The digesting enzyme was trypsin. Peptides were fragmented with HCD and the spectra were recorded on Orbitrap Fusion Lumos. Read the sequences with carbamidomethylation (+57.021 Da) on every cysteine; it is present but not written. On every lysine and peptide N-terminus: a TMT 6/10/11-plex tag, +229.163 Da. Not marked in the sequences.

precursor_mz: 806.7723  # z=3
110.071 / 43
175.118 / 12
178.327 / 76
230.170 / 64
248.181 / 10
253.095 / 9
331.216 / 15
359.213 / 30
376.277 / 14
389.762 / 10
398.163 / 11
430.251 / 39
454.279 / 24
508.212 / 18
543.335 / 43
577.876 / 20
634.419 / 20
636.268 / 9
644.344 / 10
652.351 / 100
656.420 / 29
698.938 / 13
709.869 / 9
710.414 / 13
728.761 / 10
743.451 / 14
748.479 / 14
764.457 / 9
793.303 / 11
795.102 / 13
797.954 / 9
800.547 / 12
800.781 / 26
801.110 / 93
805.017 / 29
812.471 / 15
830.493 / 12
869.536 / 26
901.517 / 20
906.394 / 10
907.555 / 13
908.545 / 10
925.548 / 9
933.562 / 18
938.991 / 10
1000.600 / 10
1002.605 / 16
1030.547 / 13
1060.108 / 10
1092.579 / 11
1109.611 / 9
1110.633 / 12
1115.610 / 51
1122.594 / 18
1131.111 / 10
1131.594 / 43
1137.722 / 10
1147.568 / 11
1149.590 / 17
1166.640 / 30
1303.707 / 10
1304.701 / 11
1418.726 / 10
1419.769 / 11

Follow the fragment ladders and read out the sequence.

Charge 3+ and m/z 806.7723 put the neutral mass of the precursor at 2417.295 Da.

y-ion ladder, read starting at the C-terminus, from H2O plus a proton (19.018):
y1 175.118: +156.100 = R
y? 907.555: +732.437 = an unassigned stretch
y? 1109.611: +202.056 = a gap that may be D + S (this step gives no order)
y? 1166.640: +57.029 = G
y? 1303.707: +137.067 = H
y? 1418.726: +115.019 = D
MH+ exceeds the last y ion by 999.58, corresponding to an unassigned stretch

The b series goes from the N-terminus, and its starting value is a proton (1.007):
b1 359.213: +358.206 = E with the terminal +229.16
b2 430.251: +71.038 = A
b3 543.335: +113.084 = L/I
b4 656.420: +113.085 = L/I
b5 743.451: +87.031 = S
b6 830.493: +87.042 = S
b7 901.517: +71.024 = A
b8 1000.600: +99.083 = V
b9 1115.610: +115.010 = D

Sequence with mass gaps: EALLSSAVDHG{202.056}{732.437}R. I and L are not distinguished.

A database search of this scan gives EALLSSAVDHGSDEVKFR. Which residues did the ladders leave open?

Gap 202.056 -> SD (202.059)
Gap 732.437 -> EVK[TMT6plex]F (732.437)
The peptide's calculated mass is 2417.296 Da.

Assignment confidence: 0.99
Explained peaks: 110.071 H immonium, 175.118 y1, 230.170 whole tag, 253.095 DH internal, 331.216 a1, 359.213 b1, 389.762 y4^2+, 430.251 b2, 454.279 y5^2+, 543.335 b3, 652.351 y9^2+, 656.420 b4, 709.869 y10^2+, 743.451 b5, 800.781 precursor-18^3+, 801.110 precursor-17^3+, 812.471 b6-18, 830.493 b6, 901.517 b7, 907.555 y5, 1000.600 b8, 1030.547 y17^2+, 1092.579 y7-17, 1109.611 y7, 1115.610 b9, 1122.594 b17^2+, 1149.590 y8-17, 1166.640 y8, 1303.707 y9, 1304.701 y9 iso1, 1418.726 y10